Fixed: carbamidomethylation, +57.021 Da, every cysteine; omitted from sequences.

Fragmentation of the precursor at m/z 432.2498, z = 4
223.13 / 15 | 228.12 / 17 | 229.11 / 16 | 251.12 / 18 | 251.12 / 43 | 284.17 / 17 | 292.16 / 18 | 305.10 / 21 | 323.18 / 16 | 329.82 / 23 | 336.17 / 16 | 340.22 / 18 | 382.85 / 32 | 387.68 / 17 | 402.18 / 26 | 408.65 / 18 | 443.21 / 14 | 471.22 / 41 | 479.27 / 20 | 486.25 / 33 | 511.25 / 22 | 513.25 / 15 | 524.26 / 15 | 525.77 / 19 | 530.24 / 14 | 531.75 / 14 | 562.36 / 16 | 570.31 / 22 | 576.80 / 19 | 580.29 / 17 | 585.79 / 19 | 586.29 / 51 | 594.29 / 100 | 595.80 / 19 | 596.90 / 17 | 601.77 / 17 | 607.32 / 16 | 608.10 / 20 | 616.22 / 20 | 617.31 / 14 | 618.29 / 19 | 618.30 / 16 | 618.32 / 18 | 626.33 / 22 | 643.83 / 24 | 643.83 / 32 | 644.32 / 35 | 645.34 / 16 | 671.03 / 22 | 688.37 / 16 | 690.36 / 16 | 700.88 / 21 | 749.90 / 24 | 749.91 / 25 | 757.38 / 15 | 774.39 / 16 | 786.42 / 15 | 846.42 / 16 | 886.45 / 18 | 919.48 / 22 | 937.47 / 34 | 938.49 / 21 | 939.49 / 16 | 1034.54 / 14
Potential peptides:
1. VGAVLVHLYRPWSTK, probability 99%
Mods: none
Calculated mass: 1724.9726 Da
Matched intensity: 22%
Protein match: Pyruvate dehydrogenase [NADP(+)], mitochondrial (PNO, Q94IN5)
Neutral mass: 1724.970 Da
Peak labels: 618.29 -> y5, 774.39 -> y6 +R, 937.47 -> y7 +Y, 525.77 -> y8^2 +L, 594.29 -> y9^2 +H, 644.32 -> y10^2 +V, 749.91 -> y12^2 +VL, 228.12 -> b3 +VGA, 757.38 -> y6-17, 938.49 -> y7 13C

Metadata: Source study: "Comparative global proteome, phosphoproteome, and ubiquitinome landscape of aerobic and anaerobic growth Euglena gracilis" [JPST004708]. organism=Euglena gracilis. Sample conditions: strain: NIES-48; material: cells; treatment: aerobic; medium: nitrogen-free modified Cramer-Myers medium pH 3.5; extract: K-epsilon-GG ubiquitin remnant peptide enrichment; method: timsTOF HT, 60 min gradient, DDA. Protease used: trypsin. Fragment masses are of low resolution, good to about 0.5 m/z.